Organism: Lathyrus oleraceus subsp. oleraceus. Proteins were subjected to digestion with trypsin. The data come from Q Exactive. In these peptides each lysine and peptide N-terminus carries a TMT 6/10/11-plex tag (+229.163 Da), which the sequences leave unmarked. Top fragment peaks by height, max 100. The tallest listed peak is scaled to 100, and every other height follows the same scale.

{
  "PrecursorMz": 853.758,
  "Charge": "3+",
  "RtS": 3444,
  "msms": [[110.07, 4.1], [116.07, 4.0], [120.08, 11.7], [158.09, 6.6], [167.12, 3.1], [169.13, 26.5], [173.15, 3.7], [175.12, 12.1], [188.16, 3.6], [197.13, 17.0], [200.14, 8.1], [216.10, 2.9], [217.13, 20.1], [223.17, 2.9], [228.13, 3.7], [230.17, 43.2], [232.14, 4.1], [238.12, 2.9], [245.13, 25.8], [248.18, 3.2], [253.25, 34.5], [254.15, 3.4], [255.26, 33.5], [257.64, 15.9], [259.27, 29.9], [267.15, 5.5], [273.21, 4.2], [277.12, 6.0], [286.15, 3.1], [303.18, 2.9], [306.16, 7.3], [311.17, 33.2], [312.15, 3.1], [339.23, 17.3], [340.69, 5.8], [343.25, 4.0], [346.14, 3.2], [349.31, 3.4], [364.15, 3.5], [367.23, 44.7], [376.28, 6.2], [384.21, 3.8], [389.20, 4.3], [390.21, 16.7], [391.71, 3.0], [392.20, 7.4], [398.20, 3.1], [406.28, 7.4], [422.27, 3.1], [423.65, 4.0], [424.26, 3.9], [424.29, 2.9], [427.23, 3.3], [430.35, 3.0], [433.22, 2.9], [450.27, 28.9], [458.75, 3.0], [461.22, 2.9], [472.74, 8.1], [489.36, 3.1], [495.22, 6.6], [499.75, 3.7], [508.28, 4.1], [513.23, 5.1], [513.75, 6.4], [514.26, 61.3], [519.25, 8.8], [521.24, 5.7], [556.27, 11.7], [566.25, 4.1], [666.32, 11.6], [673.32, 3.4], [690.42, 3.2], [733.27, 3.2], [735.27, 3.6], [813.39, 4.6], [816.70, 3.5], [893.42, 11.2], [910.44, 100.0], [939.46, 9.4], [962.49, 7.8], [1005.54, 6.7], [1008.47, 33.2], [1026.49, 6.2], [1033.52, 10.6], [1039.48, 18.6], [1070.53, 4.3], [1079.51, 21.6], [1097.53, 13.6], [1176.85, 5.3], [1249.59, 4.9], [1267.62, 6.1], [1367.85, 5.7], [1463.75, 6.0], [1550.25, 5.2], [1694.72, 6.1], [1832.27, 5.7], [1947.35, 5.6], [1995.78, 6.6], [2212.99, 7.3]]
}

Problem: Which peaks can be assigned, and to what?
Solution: y1 +R (175.12) | y2 +G (232.14) | y3 +A (303.18) | y4 +S (390.21) | y5 +E (519.25) | y6 +F (666.32) | y7 +F (813.39) | y8 +P (910.44) | y9 +E (1039.48) | b1 +H (367.23) | b2 +M[Oxidation] (514.26) | b2(2+) (257.64) | b3(2+) +P (306.16) | b5(2+) +PS (398.20) | b7 +SG (939.46) | b8 +S (1026.49) | b8(2+) (513.75) | b9 +A (1097.53) | y1-NH3 (158.09) | y3-NH3 (286.15) | y8-NH3 (893.42) | y11-NH3 (1249.59) | b2-CH4SO (450.27) | b5-H2O(2+) (389.20) | b7-H2O(2+) (461.22) | b8-CH4SO (962.49) | b8-H2O (1008.47) | b9-CH4SO (1033.52) | b9-H2O (1079.51) | a1 (339.23) | internal PV-CO (169.13) | internal PV (197.13) | internal NL-CO (200.14) | internal GSA (216.10) | internal PF-CO (217.13) | internal NL (228.13) | internal PF (245.13) | internal FE (277.12) | internal PVN (311.17) | internal FES-H2O (346.14) | internal FES (364.15) | internal PFF (392.20) | internal PVNL (424.26) | internal PPSSGS (513.23) | internal EPFF (521.24) | immonium H (110.07) | immonium F (120.08) | cleaved tag (230.17)

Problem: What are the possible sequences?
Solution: HM[Oxidation]PPSSGSAPVNLEPFFESAGR (firm)